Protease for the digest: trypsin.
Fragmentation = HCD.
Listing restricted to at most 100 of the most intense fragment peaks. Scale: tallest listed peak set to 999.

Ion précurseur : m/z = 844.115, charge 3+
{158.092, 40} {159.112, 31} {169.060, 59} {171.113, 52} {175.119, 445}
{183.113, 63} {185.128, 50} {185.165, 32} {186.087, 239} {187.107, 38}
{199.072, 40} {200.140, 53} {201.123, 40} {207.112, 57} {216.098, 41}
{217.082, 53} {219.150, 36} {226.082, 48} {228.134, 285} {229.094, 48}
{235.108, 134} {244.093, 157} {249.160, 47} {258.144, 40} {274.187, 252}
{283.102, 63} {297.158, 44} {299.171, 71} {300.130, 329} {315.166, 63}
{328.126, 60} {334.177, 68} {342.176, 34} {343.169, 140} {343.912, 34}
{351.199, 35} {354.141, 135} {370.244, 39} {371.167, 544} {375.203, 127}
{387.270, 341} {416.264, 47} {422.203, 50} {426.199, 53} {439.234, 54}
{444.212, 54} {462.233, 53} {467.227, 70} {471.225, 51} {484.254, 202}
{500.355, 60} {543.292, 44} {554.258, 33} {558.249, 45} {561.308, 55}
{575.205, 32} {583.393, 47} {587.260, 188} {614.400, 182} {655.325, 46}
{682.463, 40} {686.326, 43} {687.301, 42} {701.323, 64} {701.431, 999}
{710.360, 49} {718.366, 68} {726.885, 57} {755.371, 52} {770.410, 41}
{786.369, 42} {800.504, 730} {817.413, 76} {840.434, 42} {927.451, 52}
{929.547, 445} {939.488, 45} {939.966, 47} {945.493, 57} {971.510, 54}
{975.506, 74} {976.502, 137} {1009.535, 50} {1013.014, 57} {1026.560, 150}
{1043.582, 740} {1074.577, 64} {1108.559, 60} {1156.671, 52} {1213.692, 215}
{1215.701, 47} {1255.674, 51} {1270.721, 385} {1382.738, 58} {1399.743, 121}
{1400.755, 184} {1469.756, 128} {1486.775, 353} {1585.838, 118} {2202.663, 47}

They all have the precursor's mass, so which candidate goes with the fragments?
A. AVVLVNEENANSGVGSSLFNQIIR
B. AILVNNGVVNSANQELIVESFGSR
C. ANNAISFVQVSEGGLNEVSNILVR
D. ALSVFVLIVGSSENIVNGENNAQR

C: ANNAISFVQVSEGGLNEVSNILVR. Matched b and y ions stand at 2 for A, 2 for B, 21 for C and 2 for D.

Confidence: 99%
Assigned peaks: 175.119 -> y1, 274.187 -> y2, 387.270 -> y3, 500.355 -> y4, 614.400 -> y5, 701.431 -> y6, 800.504 -> y7, 929.547 -> y8, 1043.582 -> y9, 1156.671 -> y10, 1213.692 -> y11, 1270.721 -> y12, 1399.743 -> y13, 1486.775 -> y14, 1585.838 -> y15, 186.087 -> b2, 300.130 -> b3, 371.167 -> b4, 484.254 -> b5, 817.413 -> b8, 945.493 -> b9, 370.244 -> y3-17, 1026.560 -> y9-17, 1382.738 -> y13-17, 971.510 -> y18-18(2+), 169.060 -> b2-17, 283.102 -> b3-17, 354.141 -> b4-17, 467.227 -> b5-17, 554.258 -> b6-17, 701.323 -> b7-17, 927.451 -> b9-18, 1469.756 -> b15-18, 158.092 -> a2, 343.169 -> a4, 159.112 -> internal VS-28, 171.113 -> internal GL, 183.113 -> internal IS-18, 185.128 -> internal AI, 187.107 -> internal VS, 199.072 -> internal SE-18, 200.140 -> internal VQ-28, 201.123 -> internal IS, 207.112 -> internal SF-28, 216.098 -> internal NE-28, 217.082 -> internal SE, 226.082 -> internal NE-18, 228.134 -> internal VQ, 229.094 -> internal NN, 235.108 -> internal SF, 244.093 -> internal NE, 297.158 -> internal QVS-18, 299.171 -> internal NAI, 315.166 -> internal QVS, 334.177 -> internal SFV, 342.176 -> internal GGLN, 375.203 -> internal FVQ, 444.212 -> internal QVSE, 462.233 -> internal SFVQ, 1400.755 -> y13 iso1